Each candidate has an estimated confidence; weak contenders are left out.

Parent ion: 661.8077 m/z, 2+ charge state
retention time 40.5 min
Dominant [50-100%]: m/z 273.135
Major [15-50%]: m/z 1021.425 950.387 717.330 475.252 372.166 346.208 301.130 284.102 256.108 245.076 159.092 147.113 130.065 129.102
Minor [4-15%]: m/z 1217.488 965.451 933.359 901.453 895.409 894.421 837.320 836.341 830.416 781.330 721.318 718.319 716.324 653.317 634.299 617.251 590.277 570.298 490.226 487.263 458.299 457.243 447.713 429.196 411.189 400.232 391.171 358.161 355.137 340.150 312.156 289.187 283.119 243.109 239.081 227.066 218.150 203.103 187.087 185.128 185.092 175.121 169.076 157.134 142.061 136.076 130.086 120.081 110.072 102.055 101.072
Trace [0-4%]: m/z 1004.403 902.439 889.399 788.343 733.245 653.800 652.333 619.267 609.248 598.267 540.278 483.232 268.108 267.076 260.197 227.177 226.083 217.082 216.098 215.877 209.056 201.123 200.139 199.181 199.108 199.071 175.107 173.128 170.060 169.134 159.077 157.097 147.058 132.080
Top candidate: EDIALM(ox)M(ox)SPGAR, 0.99
PTMs: oxidation on M6 and oxidation on M7
Elemental formula: C53H91N15O20S2
Intensity explained: 20%
Bonds covered: 8 of 11
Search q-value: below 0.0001
Protein's organism: Ectocarpus siliculosus
Residues whose order the peaks leave open: E1-D2, P9-A11
Peak identities:
ion	m/z
a1	102.06
y1	175.12
a2	217.08
b2-H2O	227.07
b2	245.08
b3-H2O	340.15
b3	358.16
y7^2	391.17
y4	400.23
b4-H2O	411.19
b4	429.20
y8^2	447.71
y9^2	483.23
y5	487.26
y6-CH4SO	570.30
y6	634.30
y7	781.33
y8-CH4SO	830.42
b7	836.34
y8	894.42
y9-CH4SO	901.45
y9	965.45
Apparently also in the isolation window: NWANDMDEGAAK (2+, m/z 661.28): y1 147.11, y2 218.15, y3 289.19, b2 301.13, y4 346.21, b3 372.17, y5 475.25, y6 590.28, y7 721.32, y9 950.39, y10 1021.43

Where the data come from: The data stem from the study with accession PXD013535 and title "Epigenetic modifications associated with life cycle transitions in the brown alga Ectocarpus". Taxon: Ectocarpus siliculosus. Sample conditions: strain: Ec32; material: histones from isolated nuclei; extract: acid-extracted histones, SDS-PAGE gel band, protease digest. Enzyme used for proteolysis: trypsin. Instrument used: Q Exactive HF-X. Fragmentation used: HCD.